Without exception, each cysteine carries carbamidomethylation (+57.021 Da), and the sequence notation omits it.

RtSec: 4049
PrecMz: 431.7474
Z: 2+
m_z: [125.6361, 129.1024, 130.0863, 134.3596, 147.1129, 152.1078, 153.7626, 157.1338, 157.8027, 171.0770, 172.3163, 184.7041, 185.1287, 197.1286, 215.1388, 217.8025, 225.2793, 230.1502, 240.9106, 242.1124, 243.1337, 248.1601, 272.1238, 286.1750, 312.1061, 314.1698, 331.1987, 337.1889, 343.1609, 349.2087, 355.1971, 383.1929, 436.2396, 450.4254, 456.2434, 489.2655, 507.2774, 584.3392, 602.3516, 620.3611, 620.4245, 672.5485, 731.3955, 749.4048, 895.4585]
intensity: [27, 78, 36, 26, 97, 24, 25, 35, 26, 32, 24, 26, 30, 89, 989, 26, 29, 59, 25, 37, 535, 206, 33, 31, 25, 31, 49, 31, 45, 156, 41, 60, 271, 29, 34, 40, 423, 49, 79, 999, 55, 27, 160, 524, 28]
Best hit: LELASTTK (very high, 99%)
Mods: none
Error: -0.6 ppm
Explained intensity: 84%
Bonds covered: 7 of 7
Measured neutral mass: 861.480 Da
Ions assigned:
129.10	y_1-H2O
130.09	y_1-NH3
147.11	y_1
157.13	int(LA-CO)
185.13	int(LA)
215.14	a_2
230.15	y_2-H2O
243.13	b_2
248.16	y_2
314.17	int(ELA)
331.20	y_3-H2O
349.21	y_3
436.24	y_4
489.27	y_5-H2O
507.28	y_5
602.35	y_6-H2O
620.36	y_6
731.40	y_7-H2O
749.40	y_7

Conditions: Digestion enzyme: trypsin. Fragmentation: HCD; instrument: Orbitrap Exploris 480.